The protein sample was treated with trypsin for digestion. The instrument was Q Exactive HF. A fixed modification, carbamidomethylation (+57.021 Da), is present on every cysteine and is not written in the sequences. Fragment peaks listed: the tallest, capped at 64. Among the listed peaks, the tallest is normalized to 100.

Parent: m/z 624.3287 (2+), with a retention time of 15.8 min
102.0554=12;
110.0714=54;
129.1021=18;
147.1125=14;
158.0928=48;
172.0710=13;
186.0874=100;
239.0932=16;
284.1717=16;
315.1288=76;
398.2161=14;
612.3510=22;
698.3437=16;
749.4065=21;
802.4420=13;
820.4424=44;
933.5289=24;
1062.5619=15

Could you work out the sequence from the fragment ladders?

From precursor m/z 624.3287 and charge 2+, the neutral mass comes to 1246.643 Da.

y series (read from the C-terminus; start 19.018, water plus a proton):
y1 147.1125: +128.0947 = K
y2 284.1717: +137.0592 = H
y3 398.2161: +114.0444 = N
y5 612.3510: +214.1349 = a mass that would fit L/I + T
y6 749.4065: +137.0555 = H
y7 820.4424: +71.0359 = A
y8 933.5289: +113.0865 = L/I
y9 1062.5619: +129.0330 = E
From: last y ion; to: whole peptide (MH+); difference: 185.09 = a mass that would fit A + N, or G + Q

b series | from N-terminus | start H+ (1.007):
b2 186.0874: +185.0801 = a mass that would fit A + N, or G + Q
b3 315.1288: +129.0414 = E

The steps fix [185.0801 Da]ELAH[214.1349 Da]NHK, where a mass stands for residues that they leave open. L = Leu or Ile.

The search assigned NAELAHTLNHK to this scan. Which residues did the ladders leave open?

NA weighs 185.080, for the gap of 185.0801.
TL weighs 214.132, for the gap of 214.1349.
Calculated mass 1246.642 Da; observed 1246.643 Da.

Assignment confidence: very strong
Peaks accounted for:
* 147.11 = y1
* 284.17 = y2
* 398.22 = y3
* 612.35 = y5
* 749.41 = y6
* 820.44 = y7
* 933.53 = y8
* 1062.56 = y9
* 186.09 = b2
* 315.13 = b3
* 129.10 = y1-18
* 802.44 = y7-18
* 158.09 = a2
* 102.06 = immonium E
* 110.07 = immonium H